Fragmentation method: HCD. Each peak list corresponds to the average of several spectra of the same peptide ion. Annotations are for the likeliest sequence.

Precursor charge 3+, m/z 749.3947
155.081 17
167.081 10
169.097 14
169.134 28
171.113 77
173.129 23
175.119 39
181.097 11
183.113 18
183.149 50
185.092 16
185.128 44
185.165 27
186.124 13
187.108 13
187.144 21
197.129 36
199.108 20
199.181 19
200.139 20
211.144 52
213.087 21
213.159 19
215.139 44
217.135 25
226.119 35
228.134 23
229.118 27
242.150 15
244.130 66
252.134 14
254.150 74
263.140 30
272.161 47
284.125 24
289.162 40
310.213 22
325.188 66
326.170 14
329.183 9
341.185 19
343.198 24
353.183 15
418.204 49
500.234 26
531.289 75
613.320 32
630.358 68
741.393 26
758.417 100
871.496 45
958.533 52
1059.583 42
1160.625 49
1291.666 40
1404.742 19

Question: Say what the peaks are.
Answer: 175.119: y1+, 289.162: y2+, 418.204: y3+, 531.289: y4+, 630.358: y5+, 758.417: y6+, 871.496: y7+, 958.533: y8+, 1059.583: y9+, 1160.625: y10+, 1291.666: y11+, 1404.742: y12+, 171.113: b2+, 272.161: b3+, 343.198: b4+, 741.393: y6-NH3+, 254.150: b3-H2O+, 325.188: b4-H2O+, 169.097: int AP, 181.097: int PT-H2O, 185.165: int VL-CO, 199.108: int PT, 200.139: int QV-CO, 213.159: int VL, 228.134: int QV, 242.150: int IQ, 329.183: int SIQ, 341.185: int APTA, 500.234: int PTATE, 613.320: int PTATEI

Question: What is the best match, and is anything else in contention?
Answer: AVTAPTATEIMTTSIQVLENR
Est. probability: 99%

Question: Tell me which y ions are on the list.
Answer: y1, y2, y3, y4, y5, y6, y7, y8, y9, y10, y11 and y12.